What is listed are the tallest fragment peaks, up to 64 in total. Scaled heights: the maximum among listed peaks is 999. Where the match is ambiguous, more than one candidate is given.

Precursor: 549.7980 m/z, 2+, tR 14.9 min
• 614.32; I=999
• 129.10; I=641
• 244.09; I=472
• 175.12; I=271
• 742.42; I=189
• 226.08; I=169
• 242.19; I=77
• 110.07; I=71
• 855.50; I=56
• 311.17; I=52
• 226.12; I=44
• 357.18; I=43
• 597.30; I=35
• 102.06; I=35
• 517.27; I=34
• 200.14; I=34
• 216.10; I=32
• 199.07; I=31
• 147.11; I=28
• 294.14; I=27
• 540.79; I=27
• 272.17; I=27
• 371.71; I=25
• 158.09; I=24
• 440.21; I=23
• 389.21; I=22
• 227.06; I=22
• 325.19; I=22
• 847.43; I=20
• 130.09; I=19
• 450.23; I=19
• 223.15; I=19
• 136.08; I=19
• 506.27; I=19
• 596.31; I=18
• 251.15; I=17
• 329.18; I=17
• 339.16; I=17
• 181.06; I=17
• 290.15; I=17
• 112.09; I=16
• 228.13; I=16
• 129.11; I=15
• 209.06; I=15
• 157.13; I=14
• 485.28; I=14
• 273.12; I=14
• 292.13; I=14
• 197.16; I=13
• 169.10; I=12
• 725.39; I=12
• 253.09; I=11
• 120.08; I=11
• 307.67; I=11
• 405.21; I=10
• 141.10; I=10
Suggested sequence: ENIKPQVDR
How sure: high
Precursor error: -1.3 ppm
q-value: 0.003
Neutral mass: 1097.581 Da
Annotation: y5 614.32; b2 244.09; y1 175.12; y6 742.42; b2-H2O 226.08; internal IK 242.19; y7 855.50; internal PQ 226.12; b3 357.18; y5-NH3 597.30; a1 102.06; y4 517.27; internal NI-CO 200.14; a2 216.10; parent-H2O²⁺ 540.79; y6²⁺ 371.71; y1-NH3 158.09; internal PQVD 440.21; y3 389.21; b2-NH3 227.06; internal PQV 325.19; y5-H2O 596.31; a3 329.18; b3-H2O 339.16; y2 290.15; imm. R-NH3 112.09; internal NI 228.13; y2-NH3 273.12; y6-NH3 725.39; y5²⁺ 307.67

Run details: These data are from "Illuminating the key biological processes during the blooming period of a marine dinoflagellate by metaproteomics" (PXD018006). The sample was prepared from Prorocentrum donghaiense. Sample details: material: cells (field phytoplankton); setting: coastal sea, dinoflagellate bloom area; extract: tryptic peptides, high-pH reversed-phase fraction. Digest: trypsin. Note that the data were acquired on Q Exactive HF with HCD fragmentation.